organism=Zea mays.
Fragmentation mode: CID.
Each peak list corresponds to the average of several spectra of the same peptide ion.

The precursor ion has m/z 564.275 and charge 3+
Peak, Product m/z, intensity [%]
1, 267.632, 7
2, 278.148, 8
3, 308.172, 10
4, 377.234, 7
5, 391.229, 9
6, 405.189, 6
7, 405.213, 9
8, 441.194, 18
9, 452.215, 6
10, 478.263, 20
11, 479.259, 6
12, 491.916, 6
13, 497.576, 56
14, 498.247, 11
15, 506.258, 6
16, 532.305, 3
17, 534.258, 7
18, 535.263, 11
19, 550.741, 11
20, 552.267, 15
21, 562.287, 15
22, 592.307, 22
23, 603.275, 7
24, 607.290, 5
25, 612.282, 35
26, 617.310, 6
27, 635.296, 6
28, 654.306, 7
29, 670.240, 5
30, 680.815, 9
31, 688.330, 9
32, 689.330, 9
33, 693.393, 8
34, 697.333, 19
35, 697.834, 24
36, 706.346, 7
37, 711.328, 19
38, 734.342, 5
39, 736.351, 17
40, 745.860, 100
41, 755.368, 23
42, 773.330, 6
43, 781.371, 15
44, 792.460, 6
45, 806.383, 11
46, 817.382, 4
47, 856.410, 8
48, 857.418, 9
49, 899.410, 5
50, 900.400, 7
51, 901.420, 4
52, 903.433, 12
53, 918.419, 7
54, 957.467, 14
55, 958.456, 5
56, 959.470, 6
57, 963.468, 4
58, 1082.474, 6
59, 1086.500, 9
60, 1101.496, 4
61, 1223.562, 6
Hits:
#1 EAPGIHETTYNSIMK [99%]
Mods: none
Formula: C73H115N19O25S
Theoretical neutral mass: 1689.8032 Da
Intensity explained: 61%
Peak labels: {"y13^2": 745.860, "y13^3": 497.576, "y10^2": 612.282, "y12^2 M+1": 697.834, "y6": 755.368, "y5": 592.307, "y4": 478.263, "y12^2": 697.333, "y14^2": 781.371, "y8": 957.467, "int(GIH)": 308.172, "y3": 391.229, "y9": 1086.500, "y12-H2O^2": 688.330, "int(PGIH)": 405.213, "y2": 278.148, "y7": 856.410, "a7": 706.346, "y10-H2O^2": 603.275, "b9-H2O": 918.419, "int(PGIHE)": 534.258, "y4 M+1": 479.259, "y8 M+2": 959.470, "y10": 1223.562, "b7": 734.342, "y8 M+1": 958.456, "b8-H2O": 817.382}